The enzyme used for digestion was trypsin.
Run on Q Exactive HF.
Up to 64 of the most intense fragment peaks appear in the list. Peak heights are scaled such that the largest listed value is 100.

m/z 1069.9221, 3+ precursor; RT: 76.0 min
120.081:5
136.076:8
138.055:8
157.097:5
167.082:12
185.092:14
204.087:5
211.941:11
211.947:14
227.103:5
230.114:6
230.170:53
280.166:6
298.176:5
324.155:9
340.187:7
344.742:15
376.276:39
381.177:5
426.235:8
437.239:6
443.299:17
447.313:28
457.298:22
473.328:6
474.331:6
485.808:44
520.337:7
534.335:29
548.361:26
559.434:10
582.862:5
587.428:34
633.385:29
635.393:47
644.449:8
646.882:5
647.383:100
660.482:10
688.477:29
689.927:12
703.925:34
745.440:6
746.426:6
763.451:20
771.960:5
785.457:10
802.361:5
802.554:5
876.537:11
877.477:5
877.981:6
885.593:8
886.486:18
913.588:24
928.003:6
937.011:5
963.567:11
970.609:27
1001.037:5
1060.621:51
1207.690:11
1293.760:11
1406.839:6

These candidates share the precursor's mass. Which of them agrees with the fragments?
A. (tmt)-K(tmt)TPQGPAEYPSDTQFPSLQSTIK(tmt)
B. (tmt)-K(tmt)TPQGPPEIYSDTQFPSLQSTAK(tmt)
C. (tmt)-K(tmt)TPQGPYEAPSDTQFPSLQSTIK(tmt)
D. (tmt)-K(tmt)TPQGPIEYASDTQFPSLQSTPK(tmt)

Candidate B. Counting the matched b and y ions gives 9 for A, 26 for B, 9 for C and 10 for D.

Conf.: 99%
Fragment assignments: 120.08 (Imm-F) | 136.08 (Imm-Y) | 157.10 (PS-CO internal) | 167.08 (PS-H2O internal) | 185.09 (PS internal) | 227.10 (PE internal) | 230.11 (TQ internal) | 230.17 (intact tag) | 280.17 (PSL-H2O internal) | 298.18 (PSL internal) | 324.16 (PPE internal) | 340.19 (PEI internal) | 344.74 (b2++) | 376.28 (y1+) | 381.18 (GPPE internal) | 426.24 (PSLQ internal) | 437.24 (PPEI internal) | 447.31 (y2+) | 457.30 (b4++) | 485.81 (b5++) | 534.34 (b6++) | 548.36 (y3+) | 559.43 (a1+) | 582.86 (b7++) | 587.43 (b1+) | 635.39 (y4+) | 647.38 (b8++) | 660.48 (a2+) | 688.48 (b2+) | 703.93 (b9++) | 745.44 (y5-H2O+) | 746.43 (y5-NH3+) | 763.45 (y5+) | 785.46 (b10++) | 876.54 (y6+) | 877.48 (b12-H2O++) | 877.98 (b12-H2O++ isotope) | 885.59 (a4+) | 886.49 (b12++) | 913.59 (b4+) | 928.00 (b13-H2O++) | 937.01 (b13++) | 963.57 (y7+) | 970.61 (b5+) | 1001.04 (b14++) | 1060.62 (y8+) | 1207.69 (y9+) | 1293.76 (b8+) | 1406.84 (b9+)